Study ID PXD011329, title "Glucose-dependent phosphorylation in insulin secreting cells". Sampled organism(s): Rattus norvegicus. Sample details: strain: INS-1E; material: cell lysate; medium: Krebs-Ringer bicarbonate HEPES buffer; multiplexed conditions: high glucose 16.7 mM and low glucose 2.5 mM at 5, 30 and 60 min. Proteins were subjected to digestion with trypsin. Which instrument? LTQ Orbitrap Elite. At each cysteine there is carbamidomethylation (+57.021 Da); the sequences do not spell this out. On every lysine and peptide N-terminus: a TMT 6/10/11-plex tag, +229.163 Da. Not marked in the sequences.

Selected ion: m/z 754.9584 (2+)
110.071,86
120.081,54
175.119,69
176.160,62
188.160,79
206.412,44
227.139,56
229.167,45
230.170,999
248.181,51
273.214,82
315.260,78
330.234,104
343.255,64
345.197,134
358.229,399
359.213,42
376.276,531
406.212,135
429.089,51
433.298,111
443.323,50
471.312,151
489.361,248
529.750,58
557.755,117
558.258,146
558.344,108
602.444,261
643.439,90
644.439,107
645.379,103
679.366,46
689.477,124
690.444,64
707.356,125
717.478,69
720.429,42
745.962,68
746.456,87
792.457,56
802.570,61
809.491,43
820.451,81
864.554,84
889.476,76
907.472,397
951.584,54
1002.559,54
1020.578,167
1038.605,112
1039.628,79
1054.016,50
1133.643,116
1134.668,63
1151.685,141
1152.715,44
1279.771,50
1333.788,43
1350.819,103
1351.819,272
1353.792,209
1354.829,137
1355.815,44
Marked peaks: 230.170 [whole tag] | 376.276 [y1] | 358.229 [b1] | 907.472 [b6] | 602.444 [y3] | 489.361 [y2] | 471.312 [b2] | 1151.685 [y8] | 1133.643 [b8] | 1038.605 [y7] | 558.344 [b3] | 330.234 [a1] | 645.379 [b4] | 717.478 [y4] | 745.962 [precursor-18(2+)] | 1134.668 [y8-17] | 792.457 [b5] | 1002.559 [b7-18] | 951.584 [y6] | 120.081 [immonium F] | 443.323 [a2]
ID: QISSFDLLK
Match probability: 99%
Elemental formula: C64[13C]8H119N13[15N]2O19
Theoretical neutral mass: 1507.9016 Da
Precursor error: +0.4 ppm
Matched intensity: 53%
Cleavages seen: 8 of 8
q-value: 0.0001
Protein match: Ras association domain-containing protein 6 (Rassf6, Q4QR82)
Location: 79-87
Protein's organism: Rattus norvegicus
Neutral mass: 1507.902 Da